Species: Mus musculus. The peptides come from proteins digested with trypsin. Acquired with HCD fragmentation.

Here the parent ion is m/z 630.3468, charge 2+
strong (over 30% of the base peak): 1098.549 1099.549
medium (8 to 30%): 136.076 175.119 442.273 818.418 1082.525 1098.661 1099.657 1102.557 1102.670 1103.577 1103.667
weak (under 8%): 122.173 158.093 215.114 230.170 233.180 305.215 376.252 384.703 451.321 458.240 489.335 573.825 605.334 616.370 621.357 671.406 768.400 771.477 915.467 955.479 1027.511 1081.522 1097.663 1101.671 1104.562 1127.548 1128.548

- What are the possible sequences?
  (tmtpro)-HYYFLGR
Certainty: 95%

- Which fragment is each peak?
  136.08: imm. Y, 158.09: y1-NH3, 175.12: y1, 215.11: y2-NH3, 305.22: whole tag, 442.27: b1, 458.24: b4++, 605.33: b2, 768.40: b3, 818.42: y6, 915.47: b4

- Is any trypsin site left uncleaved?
  Missed sites: 0.

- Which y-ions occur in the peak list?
  y1 and y6.

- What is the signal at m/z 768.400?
  The peak at m/z 768.400 is b3: the first 3 residues (HYY), charge 1+.

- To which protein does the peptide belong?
  Ubiquitin-protein ligase E3C (Ube3c, Q80U95), residues 817 to 823.